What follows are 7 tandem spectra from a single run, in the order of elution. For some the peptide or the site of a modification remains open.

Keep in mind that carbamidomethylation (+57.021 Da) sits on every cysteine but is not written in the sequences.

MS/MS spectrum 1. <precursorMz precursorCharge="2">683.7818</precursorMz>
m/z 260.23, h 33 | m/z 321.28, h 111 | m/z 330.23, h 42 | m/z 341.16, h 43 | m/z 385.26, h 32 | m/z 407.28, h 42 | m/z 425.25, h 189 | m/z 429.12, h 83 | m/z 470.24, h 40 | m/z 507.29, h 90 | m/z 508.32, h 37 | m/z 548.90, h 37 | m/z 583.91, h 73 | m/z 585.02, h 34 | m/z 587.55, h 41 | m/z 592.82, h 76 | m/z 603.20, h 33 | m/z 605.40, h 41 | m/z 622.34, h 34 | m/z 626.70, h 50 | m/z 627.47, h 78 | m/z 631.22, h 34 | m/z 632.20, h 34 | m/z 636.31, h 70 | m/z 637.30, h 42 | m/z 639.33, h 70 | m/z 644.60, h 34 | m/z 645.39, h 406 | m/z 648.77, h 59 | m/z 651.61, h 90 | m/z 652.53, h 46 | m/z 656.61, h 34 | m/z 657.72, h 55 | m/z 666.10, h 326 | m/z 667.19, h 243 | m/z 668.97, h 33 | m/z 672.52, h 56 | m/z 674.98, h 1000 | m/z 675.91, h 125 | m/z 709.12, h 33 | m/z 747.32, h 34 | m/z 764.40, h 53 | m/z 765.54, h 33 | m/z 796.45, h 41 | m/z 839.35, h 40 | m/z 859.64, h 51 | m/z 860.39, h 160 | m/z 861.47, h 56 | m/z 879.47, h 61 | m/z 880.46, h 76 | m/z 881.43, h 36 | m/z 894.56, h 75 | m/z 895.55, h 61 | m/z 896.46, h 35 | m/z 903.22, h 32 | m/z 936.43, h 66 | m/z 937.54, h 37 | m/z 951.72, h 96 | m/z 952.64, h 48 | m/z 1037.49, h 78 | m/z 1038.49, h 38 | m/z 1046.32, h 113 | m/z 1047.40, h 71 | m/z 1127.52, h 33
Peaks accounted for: 321.28 [y3], 507.29 [y4], 636.31 [y5], 764.40 [y6], 879.47 [y7], 936.43 [y8], 1037.49 [y9], 592.82 [y10++], 330.23 [b3], 603.20 [b6], 860.39 [b8], 1046.32 [b9], 747.32 [y6-NH3], 470.24 [b5-H2O], 674.98 [parent-H2O++], 508.32 [y4 isotope], 765.54 [y6 isotope], 937.54 [y8 isotope], 1038.49 [y9 isotope], 1047.40 [b9 isotope]
Rank 1: [Gln->pyro-Glu]-QAM[Oxidation]TGDQEWSSK (confident)
Mods: cyclisation to pyroglutamate on the N-terminus and oxidation on M3; Formula: C56H83N15O23S; Cleavages seen: 8 of 11; Neutral mass: 1365.549 Da; Order not fixed by the main ion series: Q1-A2, S10-K12

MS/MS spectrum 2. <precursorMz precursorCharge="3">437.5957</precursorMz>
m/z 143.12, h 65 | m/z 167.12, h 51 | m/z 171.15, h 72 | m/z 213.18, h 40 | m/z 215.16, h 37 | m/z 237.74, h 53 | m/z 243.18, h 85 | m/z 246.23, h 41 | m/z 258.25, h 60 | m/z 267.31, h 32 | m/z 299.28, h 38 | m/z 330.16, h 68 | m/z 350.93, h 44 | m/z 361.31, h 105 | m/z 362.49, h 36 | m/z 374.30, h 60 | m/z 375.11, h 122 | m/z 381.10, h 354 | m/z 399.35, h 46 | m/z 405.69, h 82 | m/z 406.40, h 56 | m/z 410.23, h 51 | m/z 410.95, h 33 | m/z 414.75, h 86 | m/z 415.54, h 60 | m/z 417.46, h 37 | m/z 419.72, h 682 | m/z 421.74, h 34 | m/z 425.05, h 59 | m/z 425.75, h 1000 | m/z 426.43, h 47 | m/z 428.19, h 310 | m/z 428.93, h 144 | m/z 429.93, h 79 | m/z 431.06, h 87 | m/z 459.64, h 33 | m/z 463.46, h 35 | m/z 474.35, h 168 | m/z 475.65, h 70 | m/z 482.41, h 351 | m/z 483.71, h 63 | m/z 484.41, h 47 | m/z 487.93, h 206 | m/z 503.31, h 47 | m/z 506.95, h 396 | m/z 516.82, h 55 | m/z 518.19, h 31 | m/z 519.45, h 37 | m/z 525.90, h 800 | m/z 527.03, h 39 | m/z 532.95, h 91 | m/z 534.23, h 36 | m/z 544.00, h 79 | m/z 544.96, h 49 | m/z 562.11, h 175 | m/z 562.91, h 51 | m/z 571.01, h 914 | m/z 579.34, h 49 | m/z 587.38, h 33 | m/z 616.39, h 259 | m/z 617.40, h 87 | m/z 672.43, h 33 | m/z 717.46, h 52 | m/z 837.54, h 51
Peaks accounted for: 246.23 [y2], 361.31 [y3], 474.35 [y4], 587.38 [y5], 350.93 [y6++], 399.35 [y7++], 463.46 [y8++], 506.95 [y9++], 571.01 [y10++], 381.10 [y10+++], 171.15 [b2], 299.28 [b3], 837.54 [b8], 419.72 [b8++], 562.11 [y10-H2O++], 375.11 [y10-H2O+++], 362.49 [y3 isotope]
Rank 1: GLQSKPLLIDAR (confident)
Mods: none; Formula: C58H103N17O17; Cleavages seen: 9 of 11; Neutral mass: 1309.765 Da; Order not fixed by the main ion series: G1-L2, A11-R12

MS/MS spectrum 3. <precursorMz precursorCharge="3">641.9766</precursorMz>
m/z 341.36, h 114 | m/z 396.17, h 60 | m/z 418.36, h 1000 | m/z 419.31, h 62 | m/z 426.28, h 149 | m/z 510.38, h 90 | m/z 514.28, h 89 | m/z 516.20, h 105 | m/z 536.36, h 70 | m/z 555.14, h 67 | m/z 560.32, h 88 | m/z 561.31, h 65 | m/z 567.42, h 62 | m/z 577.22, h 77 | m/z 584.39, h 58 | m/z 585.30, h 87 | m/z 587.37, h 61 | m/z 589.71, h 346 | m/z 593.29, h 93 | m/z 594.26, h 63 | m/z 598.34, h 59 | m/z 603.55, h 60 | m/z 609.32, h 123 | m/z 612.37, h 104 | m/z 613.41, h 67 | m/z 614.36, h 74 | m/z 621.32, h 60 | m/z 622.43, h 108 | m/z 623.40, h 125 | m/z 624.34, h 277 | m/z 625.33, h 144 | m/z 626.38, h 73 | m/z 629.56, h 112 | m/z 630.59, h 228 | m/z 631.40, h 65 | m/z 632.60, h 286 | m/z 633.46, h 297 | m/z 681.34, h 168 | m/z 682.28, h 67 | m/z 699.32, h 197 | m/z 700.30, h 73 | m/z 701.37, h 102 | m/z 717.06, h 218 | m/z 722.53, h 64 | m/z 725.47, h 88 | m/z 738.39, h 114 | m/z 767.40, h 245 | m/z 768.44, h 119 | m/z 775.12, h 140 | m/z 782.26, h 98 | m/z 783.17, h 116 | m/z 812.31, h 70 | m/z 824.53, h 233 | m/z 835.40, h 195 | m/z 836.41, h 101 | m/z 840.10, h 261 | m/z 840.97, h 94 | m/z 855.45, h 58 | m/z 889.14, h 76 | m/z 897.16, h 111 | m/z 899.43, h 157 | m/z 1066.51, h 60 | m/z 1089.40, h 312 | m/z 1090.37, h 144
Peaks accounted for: 426.28 [y4], 584.39 [y6], 681.34 [y7], 341.36 [y7++], 738.39 [y8], 835.40 [y9], 418.36 [y9++], 717.06 [y15++], 782.26 [y16++], 840.10 [y17++], 897.16 [y18++], 1089.40 [b10], 622.43 [b12++], 536.36 [b10-H2O++], 682.28 [y7 isotope], 836.41 [y9 isotope], 1090.37 [b10 isotope]
Rank 1: MNDMGDKPSLPGPSAPGPR (fairly confident)
Mods: none; Formula: C80H130N24O27S2; Cleavages seen: 9 of 18; Neutral mass: 1922.908 Da; Order not fixed by the main ion series: G5-L10, S14-A15, P16-R19

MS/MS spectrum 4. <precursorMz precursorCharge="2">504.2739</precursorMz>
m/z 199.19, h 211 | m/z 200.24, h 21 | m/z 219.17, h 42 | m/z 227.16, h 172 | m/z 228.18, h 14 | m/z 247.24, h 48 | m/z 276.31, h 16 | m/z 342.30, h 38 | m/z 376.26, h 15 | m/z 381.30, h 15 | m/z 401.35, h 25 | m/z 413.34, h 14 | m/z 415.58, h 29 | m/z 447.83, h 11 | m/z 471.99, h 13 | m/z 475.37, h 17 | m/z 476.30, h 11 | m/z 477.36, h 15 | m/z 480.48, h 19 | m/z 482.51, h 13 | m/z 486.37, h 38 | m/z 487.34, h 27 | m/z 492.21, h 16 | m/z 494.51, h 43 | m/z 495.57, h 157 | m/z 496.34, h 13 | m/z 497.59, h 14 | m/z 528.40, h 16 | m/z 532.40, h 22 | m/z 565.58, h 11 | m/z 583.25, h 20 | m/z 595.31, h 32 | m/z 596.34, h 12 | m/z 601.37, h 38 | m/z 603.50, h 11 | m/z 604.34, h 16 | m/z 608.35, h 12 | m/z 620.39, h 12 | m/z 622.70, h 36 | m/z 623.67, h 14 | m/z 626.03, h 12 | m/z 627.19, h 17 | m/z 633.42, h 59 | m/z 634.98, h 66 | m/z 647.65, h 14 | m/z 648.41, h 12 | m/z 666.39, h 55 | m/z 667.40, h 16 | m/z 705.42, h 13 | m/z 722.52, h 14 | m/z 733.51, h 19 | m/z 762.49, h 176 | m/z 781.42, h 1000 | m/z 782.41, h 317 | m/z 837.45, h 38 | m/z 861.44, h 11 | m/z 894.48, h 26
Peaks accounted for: 595.31 [y5], 666.39 [y6], 781.42 [y7], 894.48 [y8], 227.16 [b2], 342.30 [b3], 199.19 [a2], 495.57 [parent-H2O++], 596.34 [y5 isotope], 667.40 [y6 isotope], 782.41 [y7 isotope]
Rank 1: LIDADVFSK (confident)
Mods: none; Formula: C46H74N10O15; Cleavages seen: 4 of 8; Neutral mass: 1006.533 Da; Order not fixed by the main ion series: D5-K9

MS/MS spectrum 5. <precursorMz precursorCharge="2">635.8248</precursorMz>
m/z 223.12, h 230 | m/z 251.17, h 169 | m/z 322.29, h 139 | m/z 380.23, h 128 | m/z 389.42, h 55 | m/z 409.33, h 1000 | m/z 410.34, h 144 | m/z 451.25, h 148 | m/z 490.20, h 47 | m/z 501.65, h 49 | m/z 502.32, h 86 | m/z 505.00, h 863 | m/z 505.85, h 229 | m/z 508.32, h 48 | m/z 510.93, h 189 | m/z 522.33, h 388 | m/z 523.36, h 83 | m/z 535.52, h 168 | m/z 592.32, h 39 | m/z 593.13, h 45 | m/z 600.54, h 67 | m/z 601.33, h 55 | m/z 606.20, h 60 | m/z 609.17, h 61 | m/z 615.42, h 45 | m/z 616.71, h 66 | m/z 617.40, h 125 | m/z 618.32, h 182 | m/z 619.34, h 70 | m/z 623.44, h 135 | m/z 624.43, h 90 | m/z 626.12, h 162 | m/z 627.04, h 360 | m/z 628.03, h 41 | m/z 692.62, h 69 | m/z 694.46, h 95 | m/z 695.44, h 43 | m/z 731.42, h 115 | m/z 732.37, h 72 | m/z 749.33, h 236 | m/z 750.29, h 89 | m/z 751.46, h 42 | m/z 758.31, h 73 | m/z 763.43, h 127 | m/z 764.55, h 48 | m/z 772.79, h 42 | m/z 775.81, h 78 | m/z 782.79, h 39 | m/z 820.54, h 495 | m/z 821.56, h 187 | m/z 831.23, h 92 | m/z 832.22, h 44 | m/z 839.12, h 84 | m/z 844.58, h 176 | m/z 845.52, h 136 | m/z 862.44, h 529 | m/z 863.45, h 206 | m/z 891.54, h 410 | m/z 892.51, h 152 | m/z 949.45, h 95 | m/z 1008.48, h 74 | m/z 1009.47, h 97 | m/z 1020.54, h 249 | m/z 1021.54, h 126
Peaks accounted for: 322.29 [y2], 409.33 [y3], 522.33 [y4], 763.43 [y6], 820.54 [y7], 891.54 [y8], 1020.54 [y9], 510.93 [y9++], 592.32 [y10++], 251.17 [b2], 380.23 [b3], 451.25 [b4], 508.32 [b5], 749.33 [b7], 862.44 [b8], 949.45 [b9], 617.40 [y5-H2O], 490.20 [b5-H2O], 618.32 [b6-H2O], 731.42 [b7-H2O], 223.12 [a2], 627.04 [parent-H2O++], 410.34 [y3 isotope], 523.36 [y4 isotope], 750.29 [b7 isotope], 764.55 [y6 isotope], 821.56 [y7 isotope], 863.45 [b8 isotope], 892.51 [y8 isotope], 1021.54 [y9 isotope]
Rank 1: SYEAGQLLSFR (confident)
Mods: none; Formula: C57H87N15O18; Cleavages seen: 8 of 10; Neutral mass: 1269.635 Da; Order not fixed by the main ion series: Q6-L7, F10-R11

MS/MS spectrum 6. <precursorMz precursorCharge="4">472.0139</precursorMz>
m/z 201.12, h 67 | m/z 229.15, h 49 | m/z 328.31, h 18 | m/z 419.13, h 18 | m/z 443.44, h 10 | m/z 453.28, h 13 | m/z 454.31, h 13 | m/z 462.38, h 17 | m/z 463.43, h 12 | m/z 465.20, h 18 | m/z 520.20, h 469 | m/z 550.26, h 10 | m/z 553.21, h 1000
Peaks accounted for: 520.20 [y14+++], 229.15 [b2], 201.12 [a2], 553.21 [y5 or y15+++]
Rank 1: DLVFRPIGDYGVAVVHK (leaning)
Neutral mass: 1884.026 Da

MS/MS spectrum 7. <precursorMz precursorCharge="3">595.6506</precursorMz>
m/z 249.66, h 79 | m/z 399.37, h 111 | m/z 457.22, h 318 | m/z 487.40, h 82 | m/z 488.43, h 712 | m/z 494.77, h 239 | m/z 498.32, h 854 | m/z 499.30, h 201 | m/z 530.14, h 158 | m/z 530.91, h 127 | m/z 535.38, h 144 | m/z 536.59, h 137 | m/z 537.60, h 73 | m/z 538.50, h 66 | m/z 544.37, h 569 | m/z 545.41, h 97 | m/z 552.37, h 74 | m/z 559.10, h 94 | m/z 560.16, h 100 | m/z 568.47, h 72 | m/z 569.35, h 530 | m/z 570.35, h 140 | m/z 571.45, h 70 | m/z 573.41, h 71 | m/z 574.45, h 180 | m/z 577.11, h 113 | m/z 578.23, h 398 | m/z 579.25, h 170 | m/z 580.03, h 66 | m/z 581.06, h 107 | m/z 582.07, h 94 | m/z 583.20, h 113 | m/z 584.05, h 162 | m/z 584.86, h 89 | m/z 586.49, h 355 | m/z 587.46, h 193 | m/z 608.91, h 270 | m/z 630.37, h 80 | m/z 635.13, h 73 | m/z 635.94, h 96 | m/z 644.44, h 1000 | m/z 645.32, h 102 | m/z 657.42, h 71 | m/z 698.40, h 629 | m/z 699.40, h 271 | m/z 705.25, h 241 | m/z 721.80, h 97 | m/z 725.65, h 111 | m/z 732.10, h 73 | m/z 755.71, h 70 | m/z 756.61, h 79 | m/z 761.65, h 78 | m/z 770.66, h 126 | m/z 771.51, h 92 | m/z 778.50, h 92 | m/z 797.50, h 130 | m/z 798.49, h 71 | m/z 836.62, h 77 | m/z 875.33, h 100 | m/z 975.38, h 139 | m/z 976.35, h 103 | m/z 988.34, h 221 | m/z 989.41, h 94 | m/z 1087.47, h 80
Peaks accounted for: 498.32 [y4], 249.66 [y4++], 569.35 [y5], 698.40 [y6], 797.50 [y7], 399.37 [y7++], 875.33 [b7], 988.34 [b8], 494.77 [b8++], 1087.47 [b9], 544.37 [b9++], 608.91 [b10++], 644.44 [b11++], 552.37 [y5-NH3], 457.22 [b4-NH3], 535.38 [b9-H2O++], 499.30 [y4 isotope], 570.35 [y5 isotope], 699.40 [y6 isotope], 798.49 [y7 isotope], 989.41 [b8 isotope]
Rank 1: MLNDHTYLVEAPLLR (confident)
Mods: none; Formula: C80H129N21O23S; Cleavages seen: 5 of 14; Neutral mass: 1783.930 Da; Order not fixed by the main ion series: M1-Y7, P12-R15

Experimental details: Biological source: Magallana gigas. Experimental condition: material: gill mitochondria; extract: phosphoprotein-enriched mitochondrial proteins. Digested with trypsin. Fragmented using CID. Fragments were measured at unit resolution, so match them within 0.5 m/z.